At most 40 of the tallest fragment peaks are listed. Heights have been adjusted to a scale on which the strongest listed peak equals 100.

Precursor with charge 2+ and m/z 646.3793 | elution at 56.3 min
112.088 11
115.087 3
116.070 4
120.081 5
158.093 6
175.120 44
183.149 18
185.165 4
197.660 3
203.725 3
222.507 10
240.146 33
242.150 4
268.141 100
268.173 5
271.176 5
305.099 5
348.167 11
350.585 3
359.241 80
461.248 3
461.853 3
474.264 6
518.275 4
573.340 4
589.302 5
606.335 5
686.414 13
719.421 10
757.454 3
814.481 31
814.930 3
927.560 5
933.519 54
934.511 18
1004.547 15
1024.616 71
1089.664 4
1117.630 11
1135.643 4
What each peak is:
mz,ion
175.120,y(1) +R
359.241,y(3) +AL
474.264,y(4) +D
573.340,y(5) +V
686.414,y(6) +L
757.454,y(7) +A
814.481,y(8) +G
927.560,y(9) +I
1024.616,y(10) +P
268.141,b(2) +[Gln->pyro-Glu]-QR
606.335,b(6)
719.421,b(7) +L
933.519,b(9) +VD
1004.547,b(10) +A
1117.630,b(11) +L
158.093,y(1)-NH3
271.176,y(2)-NH3
348.167,b(3)-NH3
461.248,b(4)-NH3
518.275,b(5)-NH3
589.302,b(6)-NH3
240.146,a(2)
242.150,int(IGA)
112.088,immonium R-NH3
Match: [Gln->pyro-Glu]-QRPIGALVDALR (almost certain)
Mods: cyclisation to pyroglutamate on the N-terminus; Theoretical neutral mass: 1290.7408 Da; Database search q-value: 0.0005; From protein: Pentafunctional AROM polypeptide (SMACR_02366, A0A8S8ZL03); Organism: Sordaria macrospora

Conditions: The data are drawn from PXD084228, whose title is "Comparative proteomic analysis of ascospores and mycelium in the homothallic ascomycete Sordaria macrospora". Sample organism: Sordaria macrospora. Sample conditions: genotype: wild type; medium: SWG medium. The digestion used trypsin. Recorded with HCD fragmentation (instrument: Q Exactive HF).